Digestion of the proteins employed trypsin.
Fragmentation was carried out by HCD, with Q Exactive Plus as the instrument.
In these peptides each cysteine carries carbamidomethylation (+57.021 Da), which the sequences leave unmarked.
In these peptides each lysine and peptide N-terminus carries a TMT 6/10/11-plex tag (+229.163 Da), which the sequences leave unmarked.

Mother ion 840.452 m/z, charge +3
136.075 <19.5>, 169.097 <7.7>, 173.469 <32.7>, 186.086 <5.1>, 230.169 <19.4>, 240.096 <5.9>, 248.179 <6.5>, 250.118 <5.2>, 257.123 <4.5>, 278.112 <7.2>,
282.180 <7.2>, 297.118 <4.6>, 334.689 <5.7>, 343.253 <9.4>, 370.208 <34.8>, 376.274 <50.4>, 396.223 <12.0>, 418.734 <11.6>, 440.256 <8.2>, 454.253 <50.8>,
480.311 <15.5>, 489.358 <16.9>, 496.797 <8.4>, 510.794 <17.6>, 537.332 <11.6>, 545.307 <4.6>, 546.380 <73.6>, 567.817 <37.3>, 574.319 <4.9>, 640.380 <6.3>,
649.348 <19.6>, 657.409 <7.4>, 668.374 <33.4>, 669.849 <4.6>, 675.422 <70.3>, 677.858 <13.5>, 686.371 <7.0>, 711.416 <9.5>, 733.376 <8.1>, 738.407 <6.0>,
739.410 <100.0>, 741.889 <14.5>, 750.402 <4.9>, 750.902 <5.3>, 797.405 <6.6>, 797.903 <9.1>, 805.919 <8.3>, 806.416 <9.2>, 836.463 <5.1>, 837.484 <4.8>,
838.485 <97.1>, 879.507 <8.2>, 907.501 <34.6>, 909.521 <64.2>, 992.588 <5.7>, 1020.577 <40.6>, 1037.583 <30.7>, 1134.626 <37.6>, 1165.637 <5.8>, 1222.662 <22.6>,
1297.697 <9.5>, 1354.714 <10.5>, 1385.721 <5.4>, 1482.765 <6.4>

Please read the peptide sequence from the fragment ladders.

Neutral precursor mass: 2518.334 Da, from m/z 840.452 at charge 3+.

The y ions, taken from the C-terminus, build up from water plus a proton (19.018):
y1 376.274: +357.256 = K(+229.16)
y2 489.358: +113.084 = L/I
y3 546.380: +57.022 = G
y4 675.422: +129.042 = E
y5 838.485: +163.063 = Y
y6 909.521: +71.036 = A
y7 1037.583: +128.062 = Q
y8 1165.637: +128.054 = Q
y9 1222.662: +57.025 = G
y10 1385.721: +163.059 = Y
From the final y ion to the whole peptide (MH+): 1133.62 = an open gap

b ladder as read from the N-terminus, with a proton (1.007) as the base:
b1 343.253: +342.246 = L/I with the terminal +229.16
b2 480.311: +137.058 = H
b3 537.332: +57.021 = G
b4 668.374: +131.042 = M
b5 739.410: +71.036 = A
b6 836.463: +97.053 = P
b7 907.501: +71.038 = A
b8 1020.577: +113.076 = L/I
b9 1134.626: +114.049 = N
b10 1297.697: +163.071 = Y
b11 1354.714: +57.017 = G
b12 1482.765: +128.051 = Q

The matched peptide reads IHGMAPALNYGQQAYEGLK and has a calculated mass of 2518.341 Da. The steps do not tell L from I, so the letters chosen there are not shown by the ladders.

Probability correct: 0.99
Fragment assignments:
376.274 → y1
489.358 → y2
546.380 → y3
675.422 → y4
838.485 → y5
909.521 → y6
1037.583 → y7
1165.637 → y8
1222.662 → y9
1385.721 → y10
343.253 → b1
480.311 → b2
537.332 → b3
668.374 → b4
334.689 → b4²⁺
739.410 → b5
370.208 → b5²⁺
836.463 → b6
418.734 → b6²⁺
907.501 → b7
454.253 → b7²⁺
1020.577 → b8
510.794 → b8²⁺
1134.626 → b9
567.817 → b9²⁺
1297.697 → b10
649.348 → b10²⁺
1354.714 → b11
677.858 → b11²⁺
1482.765 → b12
741.889 → b12²⁺
805.919 → b13²⁺
657.409 → y4-H2O
574.319 → y8-H2O²⁺
733.376 → b12-NH3²⁺
797.405 → b13-NH3²⁺
640.380 → a4
711.416 → a5
879.507 → a7
992.588 → a8
169.097 → int AP
186.086 → int GQ
250.118 → int NY-CO
257.123 → int QQ
278.112 → int NY
282.180 → int PAL
396.223 → int PALN
136.075 → Y immonium
230.169 → tag ion
797.903 → b13-NH3²⁺ iso1
806.416 → b13²⁺ iso1